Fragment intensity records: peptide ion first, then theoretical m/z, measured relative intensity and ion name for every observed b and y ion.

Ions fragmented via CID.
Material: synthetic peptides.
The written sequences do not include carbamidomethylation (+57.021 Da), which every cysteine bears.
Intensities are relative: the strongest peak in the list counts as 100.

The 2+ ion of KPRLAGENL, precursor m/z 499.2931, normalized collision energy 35
226.155/4 = b_2; 246.145/7 = y_2
376.724/7 = b_7 2+; 382.256/2 = b_3
432.209/2 = y_4; 433.746/100 = b_8 2+
435.246/21 = y_8 2+; 566.377/9 = b_5
616.330/2 = y_6; 623.399/5 = b_6
752.441/21 = b_7; 772.431/7 = y_7
866.484/4 = b_8; 869.484/32 = y_8

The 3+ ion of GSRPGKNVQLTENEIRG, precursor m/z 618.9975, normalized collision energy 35
228.122/3 = b_5 2+; 232.140/4 = y_2
301.162/25 = b_3; 345.224/37 = y_3
349.191/7 = b_7 2+; 359.180/1 = y_6 2+
398.725/14 = b_8 2+; 409.704/2 = y_7 2+
455.236/13 = b_5; 462.754/13 = b_9 2+
466.246/3 = y_8 2+; 474.267/10 = y_4
519.296/18 = b_10 2+; 530.275/5 = y_9 2+
569.820/13 = b_11 2+; 579.809/6 = y_10 2+
583.331/21 = b_6; 588.310/44 = y_5
634.341/6 = b_12 2+; 691.363/10 = b_13 2+
697.374/14 = b_7; 700.878/5 = y_12 2+
717.353/39 = y_6; 729.389/3 = y_13 2+
755.884/52 = b_14 2+; 777.915/13 = y_14 2+
796.442/16 = b_8; 812.426/8 = b_15 2+
818.400/100 = y_7; 855.966/2 = y_15 2+
890.477/2 = b_16 2+; 924.501/7 = b_9
931.484/60 = y_8; 1037.585/5 = b_10
1059.543/18 = y_9; 1158.611/3 = y_10

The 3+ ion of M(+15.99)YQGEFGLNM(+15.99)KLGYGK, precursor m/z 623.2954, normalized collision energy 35
311.106/13 = b_2; 424.219/4 = y_4
439.165/20 = b_3; 463.742/9 = y_8 2+
520.284/4 = y_9 2+; 537.303/2 = y_5
548.795/24 = y_10 2+; 686.850/7 = y_12 2+
715.361/84 = y_13 2+; 779.390/100 = y_14 2+
829.319/4 = b_7; 861.387/27 = b_15 2+
926.476/2 = y_8

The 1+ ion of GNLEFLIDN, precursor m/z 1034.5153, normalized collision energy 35
474.256/8 = y_4; 561.267/8 = b_5
621.324/19 = y_5; 674.351/70 = b_6
750.367/8 = y_6; 787.435/100 = b_7
863.451/14 = y_7; 902.462/65 = b_8